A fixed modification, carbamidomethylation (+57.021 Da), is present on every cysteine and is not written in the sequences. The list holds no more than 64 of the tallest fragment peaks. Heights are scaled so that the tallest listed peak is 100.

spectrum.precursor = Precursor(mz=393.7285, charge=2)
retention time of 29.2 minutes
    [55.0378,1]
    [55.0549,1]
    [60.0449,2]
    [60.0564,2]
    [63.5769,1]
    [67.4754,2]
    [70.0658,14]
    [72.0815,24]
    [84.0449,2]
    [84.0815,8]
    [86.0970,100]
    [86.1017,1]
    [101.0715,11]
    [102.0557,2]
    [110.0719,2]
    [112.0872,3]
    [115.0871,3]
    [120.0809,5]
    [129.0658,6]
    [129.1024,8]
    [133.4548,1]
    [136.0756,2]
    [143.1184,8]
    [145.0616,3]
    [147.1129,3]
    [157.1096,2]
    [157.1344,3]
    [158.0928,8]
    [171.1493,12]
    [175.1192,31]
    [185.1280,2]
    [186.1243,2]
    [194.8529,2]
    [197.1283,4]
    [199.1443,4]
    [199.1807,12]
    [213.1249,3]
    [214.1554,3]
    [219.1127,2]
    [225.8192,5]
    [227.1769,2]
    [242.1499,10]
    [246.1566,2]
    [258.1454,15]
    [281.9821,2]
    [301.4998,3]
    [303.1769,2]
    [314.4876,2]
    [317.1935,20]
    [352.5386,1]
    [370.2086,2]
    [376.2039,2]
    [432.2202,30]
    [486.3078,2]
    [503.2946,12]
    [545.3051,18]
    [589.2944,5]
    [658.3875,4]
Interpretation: GALLDAAR, probability 99%
Mods: none | Error: +3.7 ppm | Intensity explained: 60% | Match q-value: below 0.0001 | Residues whose order the peaks leave open: G1-A2
Fragment matches: {"immonium L/I": 86.0970, "a2": 101.0715, "immonium R-NH3": 112.0872, "b2": 129.0658, "y1-H2O": 157.1096, "int AL-CO": 157.1344, "y1-NH3": 158.0928, "y1": 175.1192, "int AL": 185.1280, "int LL-CO": 199.1807, "a3": 214.1554, "int LL": 227.1769, "b3": 242.1499, "y2": 246.1566, "y3": 317.1935, "y4": 432.2202, "y5": 545.3051, "y6": 658.3875}

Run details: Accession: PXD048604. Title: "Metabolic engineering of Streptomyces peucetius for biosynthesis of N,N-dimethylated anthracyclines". Sample source (organism): Streptomyces peucetius subsp. caesius. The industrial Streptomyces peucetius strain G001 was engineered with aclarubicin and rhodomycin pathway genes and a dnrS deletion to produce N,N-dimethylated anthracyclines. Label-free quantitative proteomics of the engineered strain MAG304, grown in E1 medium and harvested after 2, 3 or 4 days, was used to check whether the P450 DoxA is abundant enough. Peptides were generated by digestion with trypsin. Fragmentation: HCD; instrument: Q Exactive HF.